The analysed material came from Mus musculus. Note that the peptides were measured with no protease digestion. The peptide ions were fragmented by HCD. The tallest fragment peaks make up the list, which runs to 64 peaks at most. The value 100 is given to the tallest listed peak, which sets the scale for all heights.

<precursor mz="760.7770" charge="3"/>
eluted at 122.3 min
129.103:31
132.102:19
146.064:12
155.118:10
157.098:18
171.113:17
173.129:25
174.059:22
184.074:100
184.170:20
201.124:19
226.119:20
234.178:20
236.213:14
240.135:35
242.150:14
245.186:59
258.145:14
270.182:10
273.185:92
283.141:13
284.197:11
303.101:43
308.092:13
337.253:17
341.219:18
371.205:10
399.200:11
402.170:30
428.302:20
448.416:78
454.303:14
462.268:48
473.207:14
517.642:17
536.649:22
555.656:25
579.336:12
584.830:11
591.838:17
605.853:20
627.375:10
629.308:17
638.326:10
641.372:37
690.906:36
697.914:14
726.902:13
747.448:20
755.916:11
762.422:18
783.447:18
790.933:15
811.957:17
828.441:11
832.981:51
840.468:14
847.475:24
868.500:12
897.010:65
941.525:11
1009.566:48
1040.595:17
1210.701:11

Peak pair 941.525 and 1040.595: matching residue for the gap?
It works out to 99.070, which fits valine (V) (residue mass 99.068).

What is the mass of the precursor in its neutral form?
The neutral mass is 2279.309 Da, from (m/z − 1.00728) × 3.

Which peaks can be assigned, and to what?
132.102 y1, 146.064 a1, 174.059 b1, 240.135 internal GSI-H2O, 242.150 internal AVA, 245.186 y2, 258.145 internal GSI, 270.182 internal VAV, 284.197 internal ALV, 303.101 b2, 341.219 internal VAVA, 402.170 b3, 473.207 b4, 605.853 b11++, 629.308 b5, 641.372 b12++, 690.906 b13++, 747.448 b14++, 828.441 b7, 832.981 b17++, 868.500 b18++, 897.010 b19++, 941.525 b8, 1009.566 b22-H2O++, 1040.595 b9, 1210.701 b11

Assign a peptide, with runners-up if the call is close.
(ac)-MEVARKALVAVAVLGGGAGVGSIL (confidence 0.99)

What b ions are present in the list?
b1, b2, b3, b4, b5, b7, b8, b9, b11, b12, b13, b14, b17, b18 and b19.